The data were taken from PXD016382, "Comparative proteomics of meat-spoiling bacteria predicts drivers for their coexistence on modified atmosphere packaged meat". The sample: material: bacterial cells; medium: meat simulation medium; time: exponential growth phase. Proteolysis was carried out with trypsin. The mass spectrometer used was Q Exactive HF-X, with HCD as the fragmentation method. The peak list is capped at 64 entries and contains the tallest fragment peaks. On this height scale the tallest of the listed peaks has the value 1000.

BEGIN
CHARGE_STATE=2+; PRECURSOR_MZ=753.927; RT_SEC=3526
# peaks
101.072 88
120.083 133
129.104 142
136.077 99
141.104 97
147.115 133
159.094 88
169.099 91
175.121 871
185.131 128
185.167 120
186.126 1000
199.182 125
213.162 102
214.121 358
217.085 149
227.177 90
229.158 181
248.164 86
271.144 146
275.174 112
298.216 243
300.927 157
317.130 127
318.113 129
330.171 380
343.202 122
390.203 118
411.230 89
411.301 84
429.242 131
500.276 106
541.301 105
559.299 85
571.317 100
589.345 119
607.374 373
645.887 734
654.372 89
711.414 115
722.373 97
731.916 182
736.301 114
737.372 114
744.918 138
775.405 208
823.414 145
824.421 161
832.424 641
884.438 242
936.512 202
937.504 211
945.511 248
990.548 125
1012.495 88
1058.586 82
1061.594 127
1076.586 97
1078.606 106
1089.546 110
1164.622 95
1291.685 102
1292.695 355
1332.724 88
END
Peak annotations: y1 at 175.12, y4 at 607.37, y9 at 1078.61, y10(2+) at 589.35, y11(2+) at 645.89, b2 at 217.09, b3 at 330.17, b4 at 429.24, b5 at 500.28, b6 at 571.32, b12 at 1332.72, y8-NH3 at 990.55, y9-NH3 at 1061.59, b4-H2O at 411.23, p-H2O(2+) at 744.92, internal VAAT at 343.20, immonium Y at 136.08
Proposed peptide: TDIVAATLDYLRR
Reliability: confident, 99%
Molecular formula: C66H111N19O21; Cleavages seen: 7 of 12; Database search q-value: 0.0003; Precursor neutral mass: 1505.839 Da
Probably mixed in: QMAAFKPDTVILLGGGSALDAGK (3+, m/z 754.08): y1 at 147.12, y3 at 275.17, y4 at 390.20, y9 at 775.41, y10 at 832.42, y11 at 945.51, b10 at 1089.55